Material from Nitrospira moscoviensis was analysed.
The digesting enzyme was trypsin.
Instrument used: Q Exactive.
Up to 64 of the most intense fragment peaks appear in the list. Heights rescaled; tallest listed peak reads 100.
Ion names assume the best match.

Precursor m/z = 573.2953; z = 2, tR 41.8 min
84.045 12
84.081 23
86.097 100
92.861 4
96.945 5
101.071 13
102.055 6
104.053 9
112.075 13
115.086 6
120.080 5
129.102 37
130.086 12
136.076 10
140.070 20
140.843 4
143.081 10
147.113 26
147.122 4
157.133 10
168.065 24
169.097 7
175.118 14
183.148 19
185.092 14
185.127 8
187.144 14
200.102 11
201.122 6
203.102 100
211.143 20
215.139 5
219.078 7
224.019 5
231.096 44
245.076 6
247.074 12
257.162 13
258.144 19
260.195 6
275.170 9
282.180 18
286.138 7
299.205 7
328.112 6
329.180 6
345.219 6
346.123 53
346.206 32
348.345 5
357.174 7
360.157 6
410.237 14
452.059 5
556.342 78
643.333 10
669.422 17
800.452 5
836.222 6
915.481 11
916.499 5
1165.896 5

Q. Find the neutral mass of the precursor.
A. Using (m/z − 1.00728) × 2, the mass is 1144.576 Da.

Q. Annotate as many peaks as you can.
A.
84.045	imm(E-H2O)
84.081	imm(K-NH3)
86.097	imm(L/I)
101.071	imm(Q)
102.055	imm(E)
104.053	imm(M)
129.102	y1-H2O
130.086	y1-NH3
147.113	y1
157.133	int(IA-CO)
183.148	int(LP-CO)
185.127	int(IA)
200.102	int(AQ)
203.102	a2
211.143	int(LP)
219.078	int(DM-CO)
231.096	b2
245.076	int(ED)
247.074	int(DM)
258.144	y2-NH3
275.170	y2
282.180	int(PIA)
328.112	b3-H2O
329.180	y3-NH3
346.123	b3
346.206	y3
360.157	int(DML)
410.237	int(PIAQ)
556.342	y5
669.422	y6

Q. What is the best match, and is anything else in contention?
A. TEDMLPIAQK - very strong

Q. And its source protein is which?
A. Pyruvate carboxylase subunit B (pycB, A0A0K2G978), residues 66 to 75.